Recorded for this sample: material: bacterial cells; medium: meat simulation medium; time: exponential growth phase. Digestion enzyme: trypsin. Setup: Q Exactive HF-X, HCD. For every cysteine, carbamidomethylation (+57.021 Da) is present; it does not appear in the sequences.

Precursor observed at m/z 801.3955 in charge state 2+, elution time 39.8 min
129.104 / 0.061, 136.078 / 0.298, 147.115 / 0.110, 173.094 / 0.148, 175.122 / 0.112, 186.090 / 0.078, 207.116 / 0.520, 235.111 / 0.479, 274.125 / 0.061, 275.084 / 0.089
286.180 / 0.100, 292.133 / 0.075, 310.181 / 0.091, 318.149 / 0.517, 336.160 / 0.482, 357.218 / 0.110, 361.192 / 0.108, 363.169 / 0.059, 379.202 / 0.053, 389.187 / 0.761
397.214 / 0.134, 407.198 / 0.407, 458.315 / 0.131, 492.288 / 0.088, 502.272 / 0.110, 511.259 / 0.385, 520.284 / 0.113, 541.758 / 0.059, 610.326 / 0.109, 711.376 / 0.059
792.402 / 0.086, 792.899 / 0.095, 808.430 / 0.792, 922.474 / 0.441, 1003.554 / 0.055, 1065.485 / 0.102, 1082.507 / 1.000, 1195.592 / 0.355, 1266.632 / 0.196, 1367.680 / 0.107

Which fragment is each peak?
{"y1 +K": 147.115, "y2 +Y": 310.181, "y3 +S": 397.214, "y4 +N": 511.259, "y5 +V": 610.326, "y6 +T": 711.376, "y7 +P": 808.430, "y8 +N": 922.474, "y9 +C": 1082.507, "y9++": 541.758, "y10 +I": 1195.592, "y11 +A": 1266.632, "y12 +T": 1367.680, "b2 +AY": 235.111, "b3 +T": 336.160, "b4 +A": 407.198, "b5 +I": 520.284, "y1-H2O": 129.104, "y3-H2O": 379.202, "y9-NH3": 1065.485, "b3-H2O": 318.149, "b4-H2O": 389.187, "b5-H2O": 502.272, "a2": 207.116, "a5": 492.288, "internal TA": 173.094, "internal IC": 274.125, "internal CN": 275.084, "internal TAI": 286.180, "immonium Y": 136.078}

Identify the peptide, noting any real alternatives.
AYTAICNPTVNSYK
Conf.: confident, 99%
Alternatives: nothing close

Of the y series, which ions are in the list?
y1, y2, y3, y4, y5, y6, y7, y8, y9, y10, y11 and y12.